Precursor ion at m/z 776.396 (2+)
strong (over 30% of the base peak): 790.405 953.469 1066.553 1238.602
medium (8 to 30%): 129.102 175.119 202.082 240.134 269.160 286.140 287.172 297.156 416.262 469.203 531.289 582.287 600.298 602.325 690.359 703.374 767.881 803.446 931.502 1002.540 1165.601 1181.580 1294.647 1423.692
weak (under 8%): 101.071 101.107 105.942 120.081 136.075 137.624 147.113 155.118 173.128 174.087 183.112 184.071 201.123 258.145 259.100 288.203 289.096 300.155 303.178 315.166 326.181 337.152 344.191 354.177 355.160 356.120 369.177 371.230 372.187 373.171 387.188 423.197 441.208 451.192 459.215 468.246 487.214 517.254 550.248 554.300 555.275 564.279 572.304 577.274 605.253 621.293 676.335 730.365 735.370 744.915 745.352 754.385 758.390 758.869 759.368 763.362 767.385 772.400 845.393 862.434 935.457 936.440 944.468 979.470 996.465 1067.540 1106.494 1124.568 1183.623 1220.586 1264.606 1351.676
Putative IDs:
1. KEEYAQLLC(+57.02)ELR (prob. 0.99)
Calculated monoisotopic mass: 1550.7763 Da | Intensity explained: 19%
Annotated peaks: immonium Q (101.071), a1 (101.107), immonium Y (136.075), y1 (175.119), b2-H2O (240.134), b2 (258.145), y2 (288.203), b3-H2O (369.177), b3 (387.188), b4 (550.248), y4 (577.274), b5 (621.293), y5 (690.359), p-H2O²⁺ (767.385), p-NH3²⁺ (767.881), y6 (803.446), b7 (862.434), y7 (931.502), y8 (1002.540), y9 (1165.601), y10 (1294.647), y11 (1423.692)
Looks chimeric with: GGSLGDLYSTADLQR/2 at m/z 776.88, with b3 (202.082), y2 (303.178), b4 (315.166), b5 (372.187), y3 (416.262), b6 (487.214), y4 (531.289), b7 (600.298), y5 (602.325), y6 (703.374), b8 (763.362), y7 (790.405), y8 (953.469), y9 (1066.553), y10 (1181.580), y11 (1238.602)

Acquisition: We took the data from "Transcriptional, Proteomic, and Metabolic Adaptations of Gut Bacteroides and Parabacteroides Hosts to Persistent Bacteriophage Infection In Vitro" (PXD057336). Enzyme used for proteolysis: trypsin. The mass spectrometer used was Orbitrap Exploris 480, with HCD as the fragmentation method.